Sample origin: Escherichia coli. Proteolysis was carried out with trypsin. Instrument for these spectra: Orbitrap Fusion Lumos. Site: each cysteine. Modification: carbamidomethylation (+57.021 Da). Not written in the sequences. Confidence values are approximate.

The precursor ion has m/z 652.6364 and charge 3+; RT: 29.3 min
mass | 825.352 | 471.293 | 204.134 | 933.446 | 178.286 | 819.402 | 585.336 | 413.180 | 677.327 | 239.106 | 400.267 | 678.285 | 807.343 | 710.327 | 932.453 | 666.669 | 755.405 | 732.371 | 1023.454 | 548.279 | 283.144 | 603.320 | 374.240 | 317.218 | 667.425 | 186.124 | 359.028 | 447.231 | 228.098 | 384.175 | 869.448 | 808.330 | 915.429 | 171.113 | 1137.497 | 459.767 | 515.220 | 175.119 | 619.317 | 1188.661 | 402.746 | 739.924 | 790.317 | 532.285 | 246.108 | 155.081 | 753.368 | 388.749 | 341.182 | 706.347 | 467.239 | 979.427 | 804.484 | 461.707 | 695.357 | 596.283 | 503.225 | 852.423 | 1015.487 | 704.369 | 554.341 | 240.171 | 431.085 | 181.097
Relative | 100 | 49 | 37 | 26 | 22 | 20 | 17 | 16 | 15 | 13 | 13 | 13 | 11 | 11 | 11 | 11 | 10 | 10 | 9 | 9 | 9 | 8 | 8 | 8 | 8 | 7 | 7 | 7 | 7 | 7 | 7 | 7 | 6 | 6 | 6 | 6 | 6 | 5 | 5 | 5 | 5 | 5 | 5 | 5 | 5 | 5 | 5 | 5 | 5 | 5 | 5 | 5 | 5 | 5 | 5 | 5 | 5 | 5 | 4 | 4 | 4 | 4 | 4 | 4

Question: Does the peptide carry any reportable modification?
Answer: The answer is yes: oxidation on M11.

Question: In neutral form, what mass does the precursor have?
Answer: By the relation M = (m/z − 1.00728) × 3, M is 1954.887 Da.

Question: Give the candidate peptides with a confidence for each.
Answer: FYRENDPTNSM[Oxidation]NPGIGK
Certainty: 99%

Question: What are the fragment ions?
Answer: 204.134 -> y2; 317.218 -> y3; 374.240 -> y4; 471.293 -> y5; 585.336 -> y6; 732.371 -> y7; 819.402 -> y8; 933.446 -> y9; 467.239 -> b3; 596.283 -> b4; 710.327 -> b5; 825.352 -> b6; 413.180 -> b6++; 461.707 -> b7++; 1023.454 -> b8; 1137.497 -> b9; 186.124 -> y2-H2O; 755.405 -> y8-CH4SO; 869.448 -> y9-CH4SO; 915.429 -> y9-H2O; 807.343 -> b6-H2O; 808.330 -> b6-NH3; 503.225 -> b8-H2O++; 283.144 -> a2; 155.081 -> int(PG); 171.113 -> int(GI); 515.220 -> int(REND)

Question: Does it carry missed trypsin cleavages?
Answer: 1 (after R3).

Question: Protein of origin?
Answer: Quinone-dependent D-lactate dehydrogenase (dld, P06149), residues 544 to 560.